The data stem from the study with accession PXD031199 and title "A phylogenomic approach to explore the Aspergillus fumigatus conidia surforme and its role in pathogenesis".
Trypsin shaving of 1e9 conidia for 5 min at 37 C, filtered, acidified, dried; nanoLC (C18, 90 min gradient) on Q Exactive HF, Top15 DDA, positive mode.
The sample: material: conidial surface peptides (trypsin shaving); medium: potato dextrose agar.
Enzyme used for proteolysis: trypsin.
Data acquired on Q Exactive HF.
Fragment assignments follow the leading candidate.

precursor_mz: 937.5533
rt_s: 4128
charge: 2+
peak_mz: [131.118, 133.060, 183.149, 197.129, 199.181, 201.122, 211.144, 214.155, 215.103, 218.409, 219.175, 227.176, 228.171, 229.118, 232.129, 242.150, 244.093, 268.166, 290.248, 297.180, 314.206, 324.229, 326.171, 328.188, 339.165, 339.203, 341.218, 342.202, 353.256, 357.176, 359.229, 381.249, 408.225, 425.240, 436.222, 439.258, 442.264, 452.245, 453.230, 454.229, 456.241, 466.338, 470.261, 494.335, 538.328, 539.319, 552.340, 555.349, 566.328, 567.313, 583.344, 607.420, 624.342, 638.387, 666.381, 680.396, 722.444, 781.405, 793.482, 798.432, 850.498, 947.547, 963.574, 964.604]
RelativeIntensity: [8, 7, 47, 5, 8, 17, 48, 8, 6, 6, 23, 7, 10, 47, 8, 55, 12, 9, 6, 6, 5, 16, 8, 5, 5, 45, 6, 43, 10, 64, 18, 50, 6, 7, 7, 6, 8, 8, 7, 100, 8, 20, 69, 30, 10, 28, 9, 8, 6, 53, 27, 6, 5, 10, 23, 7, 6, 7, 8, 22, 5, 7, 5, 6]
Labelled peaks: 133.060 -> y_1 | 232.129 -> y_2 | 798.432 -> y_7 | 229.118 -> b_2 | 342.202 -> b_3 | 470.261 -> b_4 | 583.344 -> b_5 | 680.396 -> b_6 | 793.482 -> b_7 | 215.103 -> y_2-NH3 | 328.188 -> y_3-NH3 | 781.405 -> y_7-NH3 | 452.245 -> b_4-H2O | 453.230 -> b_4-NH3 | 201.122 -> a_2 | 314.206 -> a_3 | 442.264 -> a_4 | 555.349 -> a_5 | 268.166 -> internal GIP | 324.229 -> internal IPI | 339.203 -> internal QIP | 357.176 -> internal DLQ | 381.249 -> internal PIIG | 454.229 -> internal PIQD | 494.335 -> internal PIIGI | 567.313 -> internal PIQDL | 666.381 -> internal PIQDLV
Putative peptide: LDLQIPIIGIPIQDLVN
Match probability: 99%
Mass error: -0.2 ppm; Observed mass: 1873.092 Da; Cleavage: one end was not made by the enzyme; Order not fixed by the main ion series: L1-D2, I8-I10, P11-L15